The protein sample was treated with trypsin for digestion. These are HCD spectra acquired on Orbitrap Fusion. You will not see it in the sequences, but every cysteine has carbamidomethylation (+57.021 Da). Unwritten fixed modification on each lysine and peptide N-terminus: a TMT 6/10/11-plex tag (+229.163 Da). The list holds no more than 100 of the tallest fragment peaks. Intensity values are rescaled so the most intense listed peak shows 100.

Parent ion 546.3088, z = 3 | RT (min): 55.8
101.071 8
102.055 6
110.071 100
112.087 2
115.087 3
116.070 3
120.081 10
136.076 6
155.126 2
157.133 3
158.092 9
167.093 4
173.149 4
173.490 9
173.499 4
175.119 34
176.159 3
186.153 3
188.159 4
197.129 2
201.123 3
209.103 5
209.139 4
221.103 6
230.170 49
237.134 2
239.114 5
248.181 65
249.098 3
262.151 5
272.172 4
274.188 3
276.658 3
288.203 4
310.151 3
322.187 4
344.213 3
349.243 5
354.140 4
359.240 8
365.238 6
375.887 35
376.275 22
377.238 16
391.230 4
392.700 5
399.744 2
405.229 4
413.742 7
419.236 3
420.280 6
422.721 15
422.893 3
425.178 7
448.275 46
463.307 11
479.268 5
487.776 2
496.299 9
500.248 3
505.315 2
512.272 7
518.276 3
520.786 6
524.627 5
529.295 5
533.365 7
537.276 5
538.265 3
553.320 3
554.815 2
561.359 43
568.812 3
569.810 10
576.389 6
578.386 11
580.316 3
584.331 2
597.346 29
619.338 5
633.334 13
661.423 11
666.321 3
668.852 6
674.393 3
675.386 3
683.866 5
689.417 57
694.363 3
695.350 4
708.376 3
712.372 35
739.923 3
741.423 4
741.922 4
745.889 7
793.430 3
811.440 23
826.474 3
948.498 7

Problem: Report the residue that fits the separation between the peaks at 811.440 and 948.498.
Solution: Gap of 137.058 observed, consistent with residue mass 137.059 for histidine (H).

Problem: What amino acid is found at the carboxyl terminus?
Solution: Arginine, R.

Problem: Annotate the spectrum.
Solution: 101.071 Imm-Q, 110.071 Imm-H, 112.087 Imm-R-NH3, 120.081 Imm-F, 158.092 y(1)-NH3, 175.119 y(1), 209.103 int HA, 209.139 int HV-CO, 221.103 int TH-H2O, 230.170 cleaved tag, 237.134 int HV, 239.114 int TH, 288.203 y(2), 310.151 int THA, 322.187 int HAL, 349.243 a(1), 354.140 int DTH, 359.240 y(3), 377.238 b(1), 405.229 b(5)-NH3^2, 413.742 b(5)^2, 420.280 a(2), 425.178 int DTHA, 448.275 b(2), 479.268 y(4)-NH3, 496.299 y(4), 512.272 b(7)-NH3^2, 520.786 b(7)^2, 533.365 a(3), 561.359 b(3), 580.316 y(5)-NH3, 597.346 y(5), 661.423 a(4), 689.417 b(4), 694.363 y(6)-H2O, 695.350 y(6)-NH3, 712.372 y(6), 793.430 y(7)-H2O, 811.440 y(7), 826.474 b(5), 948.498 y(8)

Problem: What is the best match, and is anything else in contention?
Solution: FALQHVDTHALR
How sure: 99%

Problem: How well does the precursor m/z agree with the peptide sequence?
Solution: Since the calculated m/z is 546.3089, the error works out to -0.1 ppm.

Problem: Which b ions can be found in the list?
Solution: b1, b2, b3, b4, b5 and b7.